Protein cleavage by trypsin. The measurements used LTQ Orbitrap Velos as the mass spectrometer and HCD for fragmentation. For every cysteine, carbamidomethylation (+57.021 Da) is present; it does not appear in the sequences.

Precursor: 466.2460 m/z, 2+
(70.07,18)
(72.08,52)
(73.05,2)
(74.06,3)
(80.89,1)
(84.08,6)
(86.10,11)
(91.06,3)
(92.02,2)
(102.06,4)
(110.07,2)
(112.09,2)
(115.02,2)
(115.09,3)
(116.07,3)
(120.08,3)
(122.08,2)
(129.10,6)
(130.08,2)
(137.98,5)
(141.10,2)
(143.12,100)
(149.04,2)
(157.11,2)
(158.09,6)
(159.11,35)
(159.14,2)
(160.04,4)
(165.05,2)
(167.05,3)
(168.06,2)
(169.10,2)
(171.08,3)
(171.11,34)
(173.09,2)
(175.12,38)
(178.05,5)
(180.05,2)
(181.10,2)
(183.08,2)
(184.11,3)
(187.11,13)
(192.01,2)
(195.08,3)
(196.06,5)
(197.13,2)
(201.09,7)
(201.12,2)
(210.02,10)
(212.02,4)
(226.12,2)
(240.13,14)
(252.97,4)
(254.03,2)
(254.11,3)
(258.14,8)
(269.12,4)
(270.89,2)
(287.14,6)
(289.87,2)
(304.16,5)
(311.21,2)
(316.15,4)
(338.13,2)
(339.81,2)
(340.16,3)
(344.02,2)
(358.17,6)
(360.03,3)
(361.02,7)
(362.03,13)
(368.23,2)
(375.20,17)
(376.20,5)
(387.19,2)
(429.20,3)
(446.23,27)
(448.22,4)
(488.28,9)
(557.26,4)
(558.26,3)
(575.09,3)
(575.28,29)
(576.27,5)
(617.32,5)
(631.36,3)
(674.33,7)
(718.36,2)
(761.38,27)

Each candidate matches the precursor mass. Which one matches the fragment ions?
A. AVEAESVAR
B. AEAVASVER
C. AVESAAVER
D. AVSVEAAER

D. b and y ions matched: 3 for A, 3 for B, 5 for C and 8 for D.

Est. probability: 99%
Fragment annotation: imm. V (72.08); imm. E (102.06); imm. R-NH3 (112.09); a2+ (143.12); y1-H2O+ (157.11); y1-NH3+ (158.09); internal VS-CO (159.11); internal VS-H2O (169.10); b2+ (171.11); internal EA-CO (173.09); y1+ (175.12); internal EA-H2O (183.08); internal VS (187.11); internal EA (201.09); b3-H2O+ (240.13); b3+ (258.14); y2-NH3+ (287.14); y2+ (304.16); internal SVE (316.15); y3-NH3+ (358.17); y3+ (375.20); y3+ iso1 (376.20); internal SVEA (387.19); y4+ (446.23); y5-H2O+ (557.26); y5-H2O+ iso1 (558.26); y5+ (575.28); y5+ iso1 (576.27); y7+ (761.38)